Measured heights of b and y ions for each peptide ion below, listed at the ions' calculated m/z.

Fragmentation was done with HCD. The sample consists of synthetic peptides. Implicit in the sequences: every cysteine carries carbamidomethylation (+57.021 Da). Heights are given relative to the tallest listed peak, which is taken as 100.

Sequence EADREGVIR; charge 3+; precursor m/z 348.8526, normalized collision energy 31
144.605/2.0% [y2++];
175.119/68.0% [y1+];
194.139/2.0% [y3++];
288.203/100.0% [y2+];
365.222/29.0% [y6++];
387.271/24.0% [y3+];
422.735/48.0% [y7++];
444.293/31.0% [y4+];
458.254/31.0% [y8++];
573.336/9.0% [y5+]

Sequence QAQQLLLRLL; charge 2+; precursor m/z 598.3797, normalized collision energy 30
132.102/11.0% [y1+];
200.103/27.0% [b2+];
245.186/11.0% [y2+];
328.162/37.0% [b3+];
401.287/60.0% [y3+];
434.803/3.0% [y7++];
456.220/4.0% [b4+];
476.290/15.0% [b8++];
514.371/79.0% [y4+];
532.832/11.0% [b9++];
569.304/5.0% [b5+];
627.455/100.0% [y5+];
682.388/3.0% [b6+];
740.539/67.0% [y6+];
868.598/57.0% [y7+];
951.573/4.0% [b8+];
996.656/53.0% [y8+];
1067.693/9.0% [y9+]

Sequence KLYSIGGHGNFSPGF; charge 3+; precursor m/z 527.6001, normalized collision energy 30
166.086/52.0% [y1+];
223.108/9.0% [y2+];
242.186/6.0% [b2+];
320.160/100.0% [y3+];
405.250/4.0% [b3+];
407.193/3.0% [y4+];
428.737/3.0% [b8++];
457.248/4.0% [b9++];
492.282/5.0% [b4+];
514.270/32.0% [b10++];
587.804/34.0% [b11++];
605.366/4.0% [b5+];
631.320/63.0% [b12++];
679.846/3.0% [b13++];
708.357/20.0% [b14++];
719.409/1.0% [b7+];
856.468/3.0% [b8+];
913.489/2.0% [b9+];
1027.532/2.0% [b10+]

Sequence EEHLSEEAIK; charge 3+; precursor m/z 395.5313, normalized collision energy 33
147.113/100.0% [y1+];
166.121/2.2% [y3++];
259.092/3.4% [b2+];
260.197/28.1% [y2+];
331.234/27.0% [y3+];
396.151/19.1% [b3+];
460.277/15.7% [y4+];
509.235/4.5% [b4+];
589.319/4.5% [y5+];
596.267/3.4% [b5+];
676.351/3.4% [y6+];
725.310/2.2% [b6+];
854.353/1.1% [b7+]

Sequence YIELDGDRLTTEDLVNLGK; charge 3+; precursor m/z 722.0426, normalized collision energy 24
147.113/6.0% [y1+];
204.134/3.0% [y2+];
277.155/29.0% [b2+];
406.197/12.0% [b3+];
431.261/4.0% [y4+];
519.281/2.0% [b4+];
530.330/2.0% [y5+];
588.798/1.0% [b10++];
601.835/4.0% [y11++];
634.308/2.0% [b5+];
643.414/3.0% [y6+];
679.886/1.0% [y12++];
737.399/2.0% [y13++];
758.441/3.0% [y7+];
765.910/14.0% [y14++];
823.423/23.0% [y15++];
879.965/26.0% [y16++];
887.483/2.0% [y8+];
944.487/100.0% [y17++];
988.531/3.0% [y9+];
1001.029/8.0% [y18++];
1009.507/9.0% [b18++];
1089.579/2.0% [y10+];
1202.663/4.0% [y11+]

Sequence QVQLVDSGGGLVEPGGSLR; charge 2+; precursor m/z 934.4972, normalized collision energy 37
175.119/17.0% [y1+];
228.134/30.0% [b2+];
288.203/4.0% [y2+];
356.193/34.0% [b3+];
375.235/2.0% [y3+];
432.257/3.0% [y4+];
469.277/11.0% [b4+];
489.278/3.0% [y5+];
586.331/100.0% [y6+];
715.373/17.0% [y7+];
814.442/11.0% [y8+];
927.526/5.0% [y9+];
984.547/7.0% [y10+];
1041.569/9.0% [y11+];
1098.590/19.0% [y12+];
1185.622/35.0% [y13+];
1282.664/3.0% [b13+];
1300.649/40.0% [y14+];
1399.718/19.0% [y15+];
1512.802/8.0% [y16+];
1640.860/4.0% [y17+]

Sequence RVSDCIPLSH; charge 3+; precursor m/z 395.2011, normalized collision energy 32
156.077/81.0% [y1+];
227.126/13.0% [y4++];
243.109/57.0% [y2+];
256.177/5.0% [b2+];
343.209/6.0% [b3+];
356.193/14.0% [y3+];
366.179/2.0% [b6++];
453.246/41.0% [y4+];
458.236/100.0% [b4+];
618.266/61.0% [b5+];
731.350/2.0% [b6+]

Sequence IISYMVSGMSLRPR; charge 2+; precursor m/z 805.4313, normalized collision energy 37
175.119/83.0% [y1+];
227.175/100.0% [b2+];
272.172/47.0% [y2+];
314.207/64.0% [b3+];
692.347/66.0% [y12++];
748.889/22.0% [y13++];
816.451/23.0% [y7+];
903.483/43.0% [y8+];
1133.592/24.0% [y10+];
1383.687/27.0% [y12+]

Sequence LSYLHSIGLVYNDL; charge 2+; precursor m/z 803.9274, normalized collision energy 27
132.102/5.0% [y1+];
201.123/10.0% [b2+];
247.129/30.0% [y2+];
361.172/36.0% [y3+];
364.187/4.0% [b3+];
477.271/2.0% [b4+];
492.779/8.0% [b9++];
524.235/44.0% [y4+];
542.313/10.0% [b10++];
614.330/16.0% [b5+];
623.304/13.0% [y5+];
623.845/4.0% [b11++];
680.867/3.0% [b12++];
701.362/15.0% [b6+];
736.388/1.0% [y6+];
738.380/13.0% [b13++];
793.409/3.0% [y7+];
814.446/21.0% [b7+];
871.467/27.0% [b8+];
906.493/1.0% [y8+];
984.551/69.0% [b9+];
993.525/1.0% [y9+];
1083.620/100.0% [b10+];
1130.584/2.0% [y10+];
1243.668/1.0% [y11+];
1246.683/26.0% [b11+];
1360.726/7.0% [b12+];
1406.731/1.0% [y12+];
1475.753/4.0% [b13+]

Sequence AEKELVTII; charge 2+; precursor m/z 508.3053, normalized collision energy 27
132.102/62.0% [y1+];
201.087/7.0% [b2+];
245.186/36.0% [y2+];
329.182/3.0% [b3+];
346.234/5.0% [y3+];
386.216/14.0% [b7++];
442.758/3.0% [b8++];
458.225/6.0% [b4+];
571.309/22.0% [b5+];
670.377/35.0% [b6+];
771.425/100.0% [b7+];
815.524/7.0% [y7+];
884.509/29.0% [b8+]

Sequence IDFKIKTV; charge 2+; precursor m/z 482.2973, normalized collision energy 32
118.086/84.3% [y1+];
219.134/50.6% [y2+];
229.118/100.0% [b2+];
347.229/42.7% [y3+];
368.242/84.3% [y6++];
423.758/24.7% [b7++];
425.755/60.7% [y7++];
460.313/42.7% [y4+];
504.282/54.0% [b4+];
588.408/39.3% [y5+];
617.366/34.8% [b5+];
735.476/89.9% [y6+];
850.503/98.9% [y7+]

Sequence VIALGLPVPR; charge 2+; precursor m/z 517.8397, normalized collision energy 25
175.119/5.0% [y1+];
213.160/52.0% [b2+];
272.172/6.0% [y2+];
284.197/51.0% [b3+];
376.245/1.0% [y7++];
397.281/8.0% [b4+];
411.763/2.0% [y8++];
454.302/18.0% [b5+];
468.293/69.0% [y4+];
567.386/8.0% [b6+];
581.377/11.0% [y5+];
638.398/78.0% [y6+];
751.482/30.0% [y7+];
822.520/100.0% [y8+];
935.604/2.0% [y9+]